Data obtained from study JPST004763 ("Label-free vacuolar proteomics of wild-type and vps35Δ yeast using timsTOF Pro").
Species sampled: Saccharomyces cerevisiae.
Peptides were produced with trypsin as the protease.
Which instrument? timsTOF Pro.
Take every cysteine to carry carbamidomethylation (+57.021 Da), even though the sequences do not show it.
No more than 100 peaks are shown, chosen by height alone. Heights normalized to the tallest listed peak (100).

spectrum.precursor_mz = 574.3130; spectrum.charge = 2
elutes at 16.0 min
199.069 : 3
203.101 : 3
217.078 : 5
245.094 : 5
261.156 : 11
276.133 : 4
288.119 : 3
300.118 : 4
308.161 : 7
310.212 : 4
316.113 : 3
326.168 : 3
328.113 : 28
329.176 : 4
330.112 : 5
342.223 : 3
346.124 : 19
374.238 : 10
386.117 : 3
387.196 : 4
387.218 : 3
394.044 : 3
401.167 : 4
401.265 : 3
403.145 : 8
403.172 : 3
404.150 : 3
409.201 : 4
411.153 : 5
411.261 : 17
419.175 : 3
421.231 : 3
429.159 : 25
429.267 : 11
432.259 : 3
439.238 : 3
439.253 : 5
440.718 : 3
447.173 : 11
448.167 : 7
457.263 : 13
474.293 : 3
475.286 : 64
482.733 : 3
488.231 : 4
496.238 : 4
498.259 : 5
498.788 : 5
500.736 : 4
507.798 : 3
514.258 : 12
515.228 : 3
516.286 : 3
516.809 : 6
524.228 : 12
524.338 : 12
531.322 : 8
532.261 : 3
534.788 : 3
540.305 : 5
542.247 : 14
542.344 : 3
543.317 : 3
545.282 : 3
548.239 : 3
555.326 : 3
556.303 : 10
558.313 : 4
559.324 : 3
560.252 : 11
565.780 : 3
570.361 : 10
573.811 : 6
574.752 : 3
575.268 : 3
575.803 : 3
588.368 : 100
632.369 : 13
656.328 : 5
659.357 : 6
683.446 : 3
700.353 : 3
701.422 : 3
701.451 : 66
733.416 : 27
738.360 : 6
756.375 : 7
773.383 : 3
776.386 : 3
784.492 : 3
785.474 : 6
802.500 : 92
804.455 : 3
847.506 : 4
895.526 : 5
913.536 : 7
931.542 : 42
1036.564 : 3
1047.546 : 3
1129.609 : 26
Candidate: DTETLLTINK
Conf.: 99%
Molecular formula: C49H86N12O19 | Calculated mass: 1146.6132 Da | Precursor error: -1.5 ppm | Matched intensity: 60% | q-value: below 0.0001 | From protein: Chromatin structure-remodeling complex subunit RSC4 (RSC4, Q02206) | Residues: 521-530
Peak identities: 261.156: y2 | 374.238: y3 | 475.286: y4 | 588.368: y5 | 701.451: y6 | 802.500: y7 | 931.542: y8 | 217.078: b2 | 346.124: b3 | 447.173: b4 | 560.252: b5 | 570.361: y5-H2O | 683.446: y6-H2O | 342.223: y6-H2O 2+ | 784.492: y7-H2O | 785.474: y7-NH3 | 913.536: y8-H2O | 457.263: y8-H2O 2+ | 507.798: y9-H2O 2+ | 199.069: b2-H2O | 328.113: b3-H2O | 429.159: b4-H2O | 542.247: b5-H2O | 756.375: b7-H2O | 419.175: a4 | 532.261: a5 | 429.267: int. TLLT